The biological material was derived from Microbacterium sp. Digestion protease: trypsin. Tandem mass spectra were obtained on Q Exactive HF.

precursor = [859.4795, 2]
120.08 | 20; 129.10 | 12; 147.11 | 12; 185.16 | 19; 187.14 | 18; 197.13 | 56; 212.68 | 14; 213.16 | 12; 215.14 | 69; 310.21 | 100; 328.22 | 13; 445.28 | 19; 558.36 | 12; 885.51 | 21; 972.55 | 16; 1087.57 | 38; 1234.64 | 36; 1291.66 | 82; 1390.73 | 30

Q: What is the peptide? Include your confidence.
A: ITIVGFDSGAAQINAIK
Conf.: 0.99

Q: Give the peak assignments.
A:
147.11	y1
445.28	y4
558.36	y5
885.51	y9
972.55	y10
1087.57	y11
1234.64	y12
1291.66	y13
1390.73	y14
215.14	b2
328.22	b3
129.10	y1-H2O
197.13	b2-H2O
310.21	b3-H2O
187.14	a2
185.16	internal IV-CO
213.16	internal IV
120.08	Imm-F

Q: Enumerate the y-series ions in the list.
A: y1, y4, y5, y9, y10, y11, y12, y13 and y14.